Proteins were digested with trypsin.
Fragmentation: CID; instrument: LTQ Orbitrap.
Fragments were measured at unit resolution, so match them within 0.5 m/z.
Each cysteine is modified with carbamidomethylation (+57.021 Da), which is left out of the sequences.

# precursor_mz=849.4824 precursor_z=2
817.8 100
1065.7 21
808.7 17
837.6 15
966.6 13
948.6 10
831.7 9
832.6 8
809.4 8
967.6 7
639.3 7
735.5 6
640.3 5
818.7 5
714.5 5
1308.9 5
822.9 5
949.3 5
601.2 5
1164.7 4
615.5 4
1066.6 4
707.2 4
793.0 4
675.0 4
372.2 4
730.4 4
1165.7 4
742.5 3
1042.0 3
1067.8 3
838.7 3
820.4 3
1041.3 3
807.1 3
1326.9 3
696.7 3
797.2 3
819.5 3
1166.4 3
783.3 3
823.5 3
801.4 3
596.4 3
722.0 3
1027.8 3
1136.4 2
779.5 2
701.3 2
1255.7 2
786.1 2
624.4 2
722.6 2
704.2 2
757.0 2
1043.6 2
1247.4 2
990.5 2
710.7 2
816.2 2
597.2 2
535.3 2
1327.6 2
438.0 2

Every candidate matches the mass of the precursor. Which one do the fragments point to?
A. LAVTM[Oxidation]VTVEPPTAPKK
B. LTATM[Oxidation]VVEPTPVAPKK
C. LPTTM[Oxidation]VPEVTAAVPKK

LTATM[Oxidation]VVEPTPVAPKK, candidate B.

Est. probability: 0.99
Peak annotations: 372.2 y(3), 639.3 y(6), 714.5 b(7)-H2O, 837.6 y(8), 838.7 y(8) M+1, 948.6 y(9)-H2O, 966.6 y(9), 967.6 y(9) M+1, 1065.7 y(10), 1066.6 y(10) M+1, 1164.7 y(11), 1165.7 y(11) M+1, 1255.7 b(12), 1326.9 b(13)